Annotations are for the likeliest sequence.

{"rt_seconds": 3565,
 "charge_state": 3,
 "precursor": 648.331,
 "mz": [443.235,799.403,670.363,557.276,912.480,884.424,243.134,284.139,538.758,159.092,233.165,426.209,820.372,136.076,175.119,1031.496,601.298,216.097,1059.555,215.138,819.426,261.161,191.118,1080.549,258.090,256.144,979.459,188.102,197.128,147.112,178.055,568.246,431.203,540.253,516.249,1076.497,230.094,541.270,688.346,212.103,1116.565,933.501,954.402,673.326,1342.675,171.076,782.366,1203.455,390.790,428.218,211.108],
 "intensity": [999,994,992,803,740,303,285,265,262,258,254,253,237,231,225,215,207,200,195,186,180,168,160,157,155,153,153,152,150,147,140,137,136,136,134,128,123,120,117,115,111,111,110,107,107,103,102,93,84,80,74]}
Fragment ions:
159.092 Imm-W
175.119 y1+
188.102 a2+
212.103 NP internal
215.138 LE-CO internal
216.097 b2+
233.165 FL-CO internal
243.134 LE internal
256.144 PW-CO internal
261.161 FL internal
284.139 PW internal
426.209 y4-NH3+
431.203 PWF internal
443.235 y4+
516.249 b8++
540.253 y5-NH3+
557.276 y5+
601.298 b5+
670.363 y6+
799.403 y7+
884.424 b7+
912.480 y8+
1031.496 b8+
1059.555 y9+
1342.675 y11+
Best match: NTQKEPWFLEINPNGR (99%)
Modified residues: none | Elemental formula: C87H131N25O26 | Explained intensity: 70% | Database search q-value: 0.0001 | Source protein: Glutathione S-transferase (ASPBRDRAFT_38559, A0A1L9UWS4) | Residues: 40-55 | Taxon: Aspergillus brasiliensis | Order not shown by the fragments: N1-T2, Q3-E5, P6-W7, P13-G15

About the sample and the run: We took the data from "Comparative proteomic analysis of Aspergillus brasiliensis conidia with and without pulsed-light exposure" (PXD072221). The biological source of the sample is Aspergillus brasiliensis CBS 101740. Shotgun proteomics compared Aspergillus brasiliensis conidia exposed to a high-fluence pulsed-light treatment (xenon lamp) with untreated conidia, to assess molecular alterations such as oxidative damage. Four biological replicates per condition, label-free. Experimental condition: strain: CBS 101740; material: conidia; treatment: pulsed light; dose: 1.24 J/cm2. The proteins were cleaved with trypsin. Acquisition was done on Q Exactive HF.